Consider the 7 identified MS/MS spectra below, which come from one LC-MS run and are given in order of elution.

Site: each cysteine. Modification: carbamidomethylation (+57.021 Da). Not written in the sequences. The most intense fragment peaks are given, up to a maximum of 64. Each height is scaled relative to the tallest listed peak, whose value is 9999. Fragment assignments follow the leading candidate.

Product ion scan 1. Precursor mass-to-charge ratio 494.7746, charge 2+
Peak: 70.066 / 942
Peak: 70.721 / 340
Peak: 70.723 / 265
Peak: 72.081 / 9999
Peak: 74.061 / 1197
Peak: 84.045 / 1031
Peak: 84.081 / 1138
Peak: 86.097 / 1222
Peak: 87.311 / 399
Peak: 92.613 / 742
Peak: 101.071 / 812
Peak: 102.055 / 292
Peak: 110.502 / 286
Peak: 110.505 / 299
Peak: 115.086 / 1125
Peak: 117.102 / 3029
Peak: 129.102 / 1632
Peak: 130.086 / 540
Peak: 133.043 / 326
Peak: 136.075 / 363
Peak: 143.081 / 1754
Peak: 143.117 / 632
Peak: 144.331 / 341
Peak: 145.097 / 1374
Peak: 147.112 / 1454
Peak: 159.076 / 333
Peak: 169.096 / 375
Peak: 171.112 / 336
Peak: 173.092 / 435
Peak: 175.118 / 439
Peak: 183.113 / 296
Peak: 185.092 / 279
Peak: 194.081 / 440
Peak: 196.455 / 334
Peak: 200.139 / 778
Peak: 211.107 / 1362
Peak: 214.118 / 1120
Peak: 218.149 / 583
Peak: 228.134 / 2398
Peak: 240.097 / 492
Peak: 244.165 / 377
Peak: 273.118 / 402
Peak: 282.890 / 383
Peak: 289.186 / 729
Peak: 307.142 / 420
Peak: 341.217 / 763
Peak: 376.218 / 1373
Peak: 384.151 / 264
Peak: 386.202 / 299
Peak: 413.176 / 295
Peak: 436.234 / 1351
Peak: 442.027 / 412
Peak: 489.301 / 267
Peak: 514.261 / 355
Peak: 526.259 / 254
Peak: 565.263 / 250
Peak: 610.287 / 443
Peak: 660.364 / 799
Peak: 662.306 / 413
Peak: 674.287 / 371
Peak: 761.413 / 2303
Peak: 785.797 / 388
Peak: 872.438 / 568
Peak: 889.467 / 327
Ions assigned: immonium V at 72.081, immonium T at 74.061, immonium Q-NH3 at 84.045, immonium K-NH3 at 84.081, immonium L/I at 86.097, immonium Q at 101.071, internal AA-CO at 115.086, y1-H2O at 129.102, y1-NH3 at 130.086, internal AA at 143.081, y1 at 147.112, internal TG at 159.076, a2 at 200.139, b2-NH3 at 211.107, y2 at 218.149, b2 at 228.134, internal TGN at 273.118, y3 at 289.186, y4 at 376.218, b4 at 386.202, y9-H2O^2 at 436.234, y5 at 489.301, y7 at 660.364, y8 at 761.413, y9-NH3 at 872.438, y9 at 889.467
Proposed peptides:
1) VQTGNISAAK (confidence 0.99)
Modified residues: none
Calculated monoisotopic mass: 987.5349 Da
Error: -0.3 ppm
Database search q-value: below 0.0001

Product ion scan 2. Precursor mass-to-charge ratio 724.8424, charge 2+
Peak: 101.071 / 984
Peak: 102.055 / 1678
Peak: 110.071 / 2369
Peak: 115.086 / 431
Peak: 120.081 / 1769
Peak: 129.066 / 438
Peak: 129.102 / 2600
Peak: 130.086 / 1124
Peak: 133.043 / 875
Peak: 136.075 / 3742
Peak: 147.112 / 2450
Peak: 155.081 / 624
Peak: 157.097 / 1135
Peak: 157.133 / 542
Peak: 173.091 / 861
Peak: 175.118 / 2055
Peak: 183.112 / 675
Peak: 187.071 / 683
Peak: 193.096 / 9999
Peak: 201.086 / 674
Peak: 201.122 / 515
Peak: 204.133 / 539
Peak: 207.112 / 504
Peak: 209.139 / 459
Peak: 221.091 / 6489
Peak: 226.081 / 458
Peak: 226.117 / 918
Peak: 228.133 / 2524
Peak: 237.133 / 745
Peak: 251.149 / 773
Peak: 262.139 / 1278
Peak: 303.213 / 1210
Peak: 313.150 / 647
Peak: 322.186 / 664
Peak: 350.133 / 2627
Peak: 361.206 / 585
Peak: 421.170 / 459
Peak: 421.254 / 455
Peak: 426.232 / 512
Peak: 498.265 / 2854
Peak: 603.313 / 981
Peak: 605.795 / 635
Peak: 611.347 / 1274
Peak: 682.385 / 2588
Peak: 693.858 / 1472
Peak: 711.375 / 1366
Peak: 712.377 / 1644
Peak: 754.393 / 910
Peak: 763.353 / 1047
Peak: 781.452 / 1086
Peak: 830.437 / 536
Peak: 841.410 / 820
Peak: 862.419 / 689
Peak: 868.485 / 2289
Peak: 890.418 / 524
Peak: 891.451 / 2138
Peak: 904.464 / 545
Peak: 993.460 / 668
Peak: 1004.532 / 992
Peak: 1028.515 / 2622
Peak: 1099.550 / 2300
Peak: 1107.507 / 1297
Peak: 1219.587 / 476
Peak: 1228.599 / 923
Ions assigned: immonium E at 102.055, immonium H at 110.071, y1-H2O at 129.102, y1-NH3 at 130.086, immonium C(cam) at 133.043, immonium Y at 136.075, y1 at 147.112, internal EA-CO at 173.091, a2 at 193.096, internal EA at 201.086, internal HV-CO at 209.139, b2 at 221.091, internal HV at 237.133, internal LH at 251.149, y2 at 262.139, internal ALH at 322.186, b3 at 350.133, y3 at 361.206, b4 at 421.170, internal VALH at 421.254, y8-NH3^2 at 426.232, y4 at 498.265, y11-H2O^2 at 605.795, y5 at 611.347, y6 at 682.385, y7 at 781.452, y8 at 868.485, y9 at 1028.515, y10 at 1099.550, y11 at 1228.599
Proposed peptides:
1) GYEACSVALHVDK (confidence 0.99)
Modified residues: only the fixed ones
Calculated monoisotopic mass: 1447.6766 Da
Error: -4.4 ppm
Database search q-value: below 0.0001

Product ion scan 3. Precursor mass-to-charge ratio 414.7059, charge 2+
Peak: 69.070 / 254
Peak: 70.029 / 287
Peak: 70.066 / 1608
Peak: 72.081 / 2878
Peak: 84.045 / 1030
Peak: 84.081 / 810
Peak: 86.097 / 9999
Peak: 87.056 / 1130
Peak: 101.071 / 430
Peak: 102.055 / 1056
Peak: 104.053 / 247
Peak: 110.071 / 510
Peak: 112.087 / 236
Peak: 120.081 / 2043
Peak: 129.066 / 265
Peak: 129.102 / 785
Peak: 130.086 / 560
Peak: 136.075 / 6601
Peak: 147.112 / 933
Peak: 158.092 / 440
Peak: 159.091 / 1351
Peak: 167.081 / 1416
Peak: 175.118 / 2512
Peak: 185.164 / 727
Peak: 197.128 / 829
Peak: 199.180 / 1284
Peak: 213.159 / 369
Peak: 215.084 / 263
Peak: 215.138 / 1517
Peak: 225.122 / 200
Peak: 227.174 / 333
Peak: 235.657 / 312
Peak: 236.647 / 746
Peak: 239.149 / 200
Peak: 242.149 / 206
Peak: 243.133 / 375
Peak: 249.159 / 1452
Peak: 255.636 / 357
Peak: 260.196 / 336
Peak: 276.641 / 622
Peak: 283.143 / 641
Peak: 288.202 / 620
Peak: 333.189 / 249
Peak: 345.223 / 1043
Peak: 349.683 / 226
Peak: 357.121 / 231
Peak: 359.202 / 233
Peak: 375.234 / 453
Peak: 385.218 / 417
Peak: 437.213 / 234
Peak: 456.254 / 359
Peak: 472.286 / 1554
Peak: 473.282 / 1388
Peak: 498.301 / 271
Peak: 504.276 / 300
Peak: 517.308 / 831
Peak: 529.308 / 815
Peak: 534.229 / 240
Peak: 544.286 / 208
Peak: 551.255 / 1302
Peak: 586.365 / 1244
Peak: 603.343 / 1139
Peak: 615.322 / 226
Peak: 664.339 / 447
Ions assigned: immonium P at 70.066, a1 at 84.045, immonium L/I at 86.097, immonium N at 87.056, immonium Q at 101.071, immonium M at 104.053, immonium R-NH3 at 112.087, y1-NH3 at 158.092, y1 at 175.118, a2 at 215.084, y4^2 at 236.647, y2 at 288.202, b3 at 357.121, y3 at 375.234, y4 at 472.286
Proposed peptides:
1) (pyro)-QMNPSIR (confidence 0.99)
Modified residues: cyclisation to pyroglutamate on the N-terminus
Calculated monoisotopic mass: 827.3960 Da
Error: +1.5 ppm
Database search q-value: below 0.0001

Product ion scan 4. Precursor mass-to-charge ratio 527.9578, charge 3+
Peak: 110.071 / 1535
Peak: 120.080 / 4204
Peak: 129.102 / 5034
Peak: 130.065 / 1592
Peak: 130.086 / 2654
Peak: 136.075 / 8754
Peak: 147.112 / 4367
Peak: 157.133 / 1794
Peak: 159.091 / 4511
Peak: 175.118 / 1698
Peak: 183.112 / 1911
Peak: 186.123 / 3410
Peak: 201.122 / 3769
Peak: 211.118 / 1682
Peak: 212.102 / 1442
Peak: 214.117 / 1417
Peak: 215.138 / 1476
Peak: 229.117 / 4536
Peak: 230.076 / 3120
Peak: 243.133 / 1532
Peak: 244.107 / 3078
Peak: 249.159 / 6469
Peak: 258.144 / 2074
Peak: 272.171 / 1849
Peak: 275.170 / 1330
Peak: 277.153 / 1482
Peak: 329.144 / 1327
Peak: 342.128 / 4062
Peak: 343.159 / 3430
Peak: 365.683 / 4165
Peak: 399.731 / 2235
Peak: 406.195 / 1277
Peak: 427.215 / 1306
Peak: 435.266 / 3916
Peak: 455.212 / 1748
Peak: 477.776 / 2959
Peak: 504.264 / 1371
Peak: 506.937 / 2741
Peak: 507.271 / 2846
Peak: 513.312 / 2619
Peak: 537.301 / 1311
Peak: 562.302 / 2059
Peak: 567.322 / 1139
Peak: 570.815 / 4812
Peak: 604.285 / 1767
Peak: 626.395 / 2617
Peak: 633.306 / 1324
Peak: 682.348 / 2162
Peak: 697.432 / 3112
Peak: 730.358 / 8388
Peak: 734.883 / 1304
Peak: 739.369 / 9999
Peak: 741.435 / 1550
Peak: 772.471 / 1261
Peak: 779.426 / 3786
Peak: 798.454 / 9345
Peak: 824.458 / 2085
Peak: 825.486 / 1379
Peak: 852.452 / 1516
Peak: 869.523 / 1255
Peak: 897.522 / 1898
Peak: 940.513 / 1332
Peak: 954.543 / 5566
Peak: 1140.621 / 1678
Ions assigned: y1-H2O at 129.102, y1-NH3 at 130.086, y1 at 147.112, immonium W at 159.091, a2 at 201.122, internal GVG at 214.117, b2 at 229.117, internal DNV at 329.144, b3 at 343.159, y8^2 at 399.731, y10^2 at 477.776, y11-NH3^2 at 562.302, y11^2 at 570.815, y14^2 at 734.883, y7 at 741.435, y8 at 798.454, y9 at 897.522, y10 at 954.543, y11 at 1140.621
Proposed peptides:
1) LDNVWGVGGGQRPVK (confidence 0.90)
Modified residues: none
Calculated monoisotopic mass: 1580.8423 Da
Error: +5.8 ppm
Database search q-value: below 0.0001

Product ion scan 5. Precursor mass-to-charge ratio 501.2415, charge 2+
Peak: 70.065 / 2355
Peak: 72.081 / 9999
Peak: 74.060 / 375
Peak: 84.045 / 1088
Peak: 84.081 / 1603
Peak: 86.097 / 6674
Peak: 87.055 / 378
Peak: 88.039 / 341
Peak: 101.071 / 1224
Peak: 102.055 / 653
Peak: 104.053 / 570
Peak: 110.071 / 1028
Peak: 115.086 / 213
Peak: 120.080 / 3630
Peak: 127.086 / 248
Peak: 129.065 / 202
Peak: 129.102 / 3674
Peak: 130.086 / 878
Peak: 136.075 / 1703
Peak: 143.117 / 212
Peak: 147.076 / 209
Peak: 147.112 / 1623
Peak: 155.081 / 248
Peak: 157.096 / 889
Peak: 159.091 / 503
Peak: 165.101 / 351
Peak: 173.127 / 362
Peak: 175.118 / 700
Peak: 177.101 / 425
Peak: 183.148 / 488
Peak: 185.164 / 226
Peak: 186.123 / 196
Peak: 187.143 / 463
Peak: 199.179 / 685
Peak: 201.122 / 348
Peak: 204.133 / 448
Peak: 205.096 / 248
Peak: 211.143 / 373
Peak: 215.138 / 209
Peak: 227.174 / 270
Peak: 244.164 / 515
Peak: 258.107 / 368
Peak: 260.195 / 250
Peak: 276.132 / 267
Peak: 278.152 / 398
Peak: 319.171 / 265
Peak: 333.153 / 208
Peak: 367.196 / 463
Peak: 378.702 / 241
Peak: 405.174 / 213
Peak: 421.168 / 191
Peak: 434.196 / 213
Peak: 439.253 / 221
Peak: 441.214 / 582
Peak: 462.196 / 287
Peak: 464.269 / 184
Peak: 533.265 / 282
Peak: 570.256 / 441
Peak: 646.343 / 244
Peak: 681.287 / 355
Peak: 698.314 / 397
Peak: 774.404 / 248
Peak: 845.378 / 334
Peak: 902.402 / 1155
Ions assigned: immonium V at 72.081, immonium E-H2O at 84.045, immonium K-NH3 at 84.081, immonium Q at 101.071, immonium E at 102.055, immonium M at 104.053, immonium F at 120.080, a2 at 129.102, y1-NH3 at 130.086, immonium Y at 136.075, y1 at 147.112, b2 at 157.096, internal GF-CO at 177.101, internal GF at 205.096, internal QE at 258.107, internal FQ at 276.132, y2 at 278.152, internal GFQ at 333.153, internal FQE at 405.174, internal QEY at 421.168, y3 at 441.214, internal GFQE at 462.196, y4 at 570.256, y5-NH3 at 681.287, y5 at 698.314, y6 at 845.378, y7 at 902.402
Proposed peptides:
1) VGFQEYMK (confidence 0.99)
Modified residues: none
Calculated monoisotopic mass: 1000.4688 Da
Error: -0.4 ppm
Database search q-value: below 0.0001

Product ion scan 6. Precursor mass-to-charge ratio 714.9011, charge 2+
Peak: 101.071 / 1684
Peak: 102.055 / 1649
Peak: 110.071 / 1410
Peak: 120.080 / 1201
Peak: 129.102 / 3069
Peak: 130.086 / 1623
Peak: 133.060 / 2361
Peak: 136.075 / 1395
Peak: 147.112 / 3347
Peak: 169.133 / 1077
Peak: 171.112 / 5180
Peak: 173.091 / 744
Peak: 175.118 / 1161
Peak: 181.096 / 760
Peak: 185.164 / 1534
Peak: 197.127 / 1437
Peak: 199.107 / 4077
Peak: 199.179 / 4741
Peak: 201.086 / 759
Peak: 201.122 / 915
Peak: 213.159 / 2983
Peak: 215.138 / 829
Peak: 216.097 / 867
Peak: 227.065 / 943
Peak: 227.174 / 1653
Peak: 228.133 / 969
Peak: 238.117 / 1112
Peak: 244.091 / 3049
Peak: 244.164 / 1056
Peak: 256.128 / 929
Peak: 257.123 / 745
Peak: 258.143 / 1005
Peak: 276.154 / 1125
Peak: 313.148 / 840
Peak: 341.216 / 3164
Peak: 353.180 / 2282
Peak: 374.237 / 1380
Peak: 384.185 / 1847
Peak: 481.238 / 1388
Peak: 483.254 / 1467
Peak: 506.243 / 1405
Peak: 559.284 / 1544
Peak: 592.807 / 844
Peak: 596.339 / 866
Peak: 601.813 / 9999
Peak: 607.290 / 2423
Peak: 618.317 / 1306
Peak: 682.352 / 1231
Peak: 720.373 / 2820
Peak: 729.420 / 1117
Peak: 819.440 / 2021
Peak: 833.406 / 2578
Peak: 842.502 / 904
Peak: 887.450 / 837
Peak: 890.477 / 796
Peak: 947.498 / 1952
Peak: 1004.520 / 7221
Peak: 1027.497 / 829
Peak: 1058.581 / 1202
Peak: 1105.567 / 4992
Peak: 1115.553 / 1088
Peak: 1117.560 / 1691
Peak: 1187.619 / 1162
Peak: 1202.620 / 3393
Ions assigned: immonium E at 102.055, y1-H2O at 129.102, y1-NH3 at 130.086, y1 at 147.112, internal AV at 171.112, internal PT-H2O at 181.096, internal VL-CO at 185.164, internal LT-H2O at 197.127, internal PT at 199.107, a2 at 199.179, internal VL at 213.159, internal LT at 215.138, internal TGG at 216.097, b2 at 227.174, internal GAV at 228.133, internal PTG-H2O at 238.117, internal PTG at 256.128, y2-H2O at 258.143, y2 at 276.154, internal PTGG at 313.148, internal GAVL at 341.216, internal PTGGA at 384.185, internal PTGGAV at 483.254, y4 at 506.243, y12-H2O^2 at 592.807, y12^2 at 601.813, y5 at 607.290, y6 at 720.373, y7 at 819.440, y8 at 890.477, y9 at 947.498, y10 at 1004.520, y11 at 1105.567, y12 at 1202.620
Proposed peptides:
1) LLPTGGAVLTTEEK (confidence 0.99)
Modified residues: none
Calculated monoisotopic mass: 1427.7872 Da
Error: +0.3 ppm
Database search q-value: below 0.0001
Likely co-fragmented peptide: DQEDTLQNINIK, charge 2, m/z 715.86; its peaks: b2 at 244.091, y3 at 374.237, y6 at 729.420, y7 at 842.502, y9 at 1058.581, y10 at 1187.619

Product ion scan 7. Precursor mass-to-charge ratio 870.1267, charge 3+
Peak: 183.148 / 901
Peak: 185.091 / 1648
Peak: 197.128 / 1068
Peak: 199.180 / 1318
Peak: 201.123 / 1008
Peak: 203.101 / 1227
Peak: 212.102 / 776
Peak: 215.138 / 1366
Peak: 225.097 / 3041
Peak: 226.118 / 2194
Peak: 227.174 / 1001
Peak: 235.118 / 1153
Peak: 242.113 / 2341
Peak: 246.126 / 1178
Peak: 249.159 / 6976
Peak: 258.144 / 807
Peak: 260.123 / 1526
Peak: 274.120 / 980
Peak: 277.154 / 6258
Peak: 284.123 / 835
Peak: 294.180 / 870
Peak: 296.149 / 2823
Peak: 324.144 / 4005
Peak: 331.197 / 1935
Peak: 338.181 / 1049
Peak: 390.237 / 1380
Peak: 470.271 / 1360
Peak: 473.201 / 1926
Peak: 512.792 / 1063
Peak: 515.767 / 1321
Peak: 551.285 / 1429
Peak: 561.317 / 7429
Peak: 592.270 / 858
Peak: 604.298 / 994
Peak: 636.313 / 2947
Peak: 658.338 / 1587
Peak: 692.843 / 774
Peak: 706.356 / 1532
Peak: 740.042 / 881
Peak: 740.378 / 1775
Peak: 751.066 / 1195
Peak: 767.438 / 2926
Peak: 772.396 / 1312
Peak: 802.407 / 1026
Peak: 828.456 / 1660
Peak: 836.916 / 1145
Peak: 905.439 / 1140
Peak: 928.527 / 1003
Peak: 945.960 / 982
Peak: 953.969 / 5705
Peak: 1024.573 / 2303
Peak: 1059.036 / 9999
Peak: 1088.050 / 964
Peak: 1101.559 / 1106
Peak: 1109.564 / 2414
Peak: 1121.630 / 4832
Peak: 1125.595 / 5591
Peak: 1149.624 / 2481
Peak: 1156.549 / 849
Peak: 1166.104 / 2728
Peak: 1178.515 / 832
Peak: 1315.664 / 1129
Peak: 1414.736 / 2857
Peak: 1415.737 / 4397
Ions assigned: a2 at 249.159, b2 at 277.154, b3 at 390.237, internal PHELD at 592.270, y11^2 at 658.338, y19^3 at 740.042, y19^3 M+1 at 740.378, y13^2 at 772.396, y14^2 at 836.916, y15^2 at 905.439, y16^2 at 953.969, y18^2 at 1059.036, y19^2 at 1109.564, y20^2 at 1166.104, y11 at 1315.664
Proposed peptides:
1) YLLTPLPHELDQNPNITESTRR via the M+1 peak (confidence 0.90)
Modified residues: none
Calculated monoisotopic mass: 2606.3453 Da
Likely co-fragmented peptide: SHLDDESTNYDKPPYDYSPQPPVESNLPLR, charge 4, m/z 869.16; its peaks: b2 at 225.097, b3 at 338.181, y7 at 828.456, y9 at 1024.573, y10 at 1121.630

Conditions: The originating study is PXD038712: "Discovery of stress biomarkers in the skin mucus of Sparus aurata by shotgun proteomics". The sample was sourced from Sparus aurata. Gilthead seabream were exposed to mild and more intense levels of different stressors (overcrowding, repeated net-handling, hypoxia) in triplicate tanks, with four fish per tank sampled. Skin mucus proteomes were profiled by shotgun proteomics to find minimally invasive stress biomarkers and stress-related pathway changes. Recorded for this sample: material: skin mucus; treatment: hypoxia. For digestion, trypsin was used. Mass spectrometer: Q Exactive.